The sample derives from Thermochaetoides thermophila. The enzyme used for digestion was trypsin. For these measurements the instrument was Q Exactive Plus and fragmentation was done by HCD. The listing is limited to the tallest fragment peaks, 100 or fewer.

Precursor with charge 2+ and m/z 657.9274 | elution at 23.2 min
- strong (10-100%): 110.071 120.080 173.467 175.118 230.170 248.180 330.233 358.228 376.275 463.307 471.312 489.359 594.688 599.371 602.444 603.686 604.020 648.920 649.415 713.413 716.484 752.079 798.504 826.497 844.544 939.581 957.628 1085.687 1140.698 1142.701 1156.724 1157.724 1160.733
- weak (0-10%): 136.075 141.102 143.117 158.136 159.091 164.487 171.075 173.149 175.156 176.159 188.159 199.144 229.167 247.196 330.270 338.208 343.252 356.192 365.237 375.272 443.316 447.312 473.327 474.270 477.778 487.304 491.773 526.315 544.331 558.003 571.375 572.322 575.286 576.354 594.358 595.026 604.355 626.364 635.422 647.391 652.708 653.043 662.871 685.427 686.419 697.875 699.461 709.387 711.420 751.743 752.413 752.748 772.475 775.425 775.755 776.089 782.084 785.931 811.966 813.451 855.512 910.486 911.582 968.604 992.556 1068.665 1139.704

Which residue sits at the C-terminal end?
K = lysine.

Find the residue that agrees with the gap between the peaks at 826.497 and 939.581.
The interval measures 113.084 and matches leucine or isoleucine (L/I), residue mass 113.084.

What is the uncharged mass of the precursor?
Mass (neutral) 1313.840 Da, computed as (m/z − 1.00728) × 2.

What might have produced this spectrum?
(tmt)-QIQNLLK(tmt) (confidence 99%)

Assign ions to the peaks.
y1	376.275
y2	489.359
y3	602.444
y4	716.484
y5	844.544
y6	957.628
b1	358.228
b2	471.312
b3	599.371
b4	713.413
b5	826.497
b6	939.581
y4-NH3	699.461
a1	330.233
a2	443.316
a3	571.375
a5	798.504
a6	911.582
p-H2O^2	648.920
p-NH3^2	649.415
internal IQN	356.192
cleaved tag	230.170

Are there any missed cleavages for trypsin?
Zero missed sites.

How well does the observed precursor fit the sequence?
Since the calculated m/z is 657.9291, the error works out to -2.6 ppm.

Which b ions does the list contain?
b1, b2, b3, b4, b5 and b6.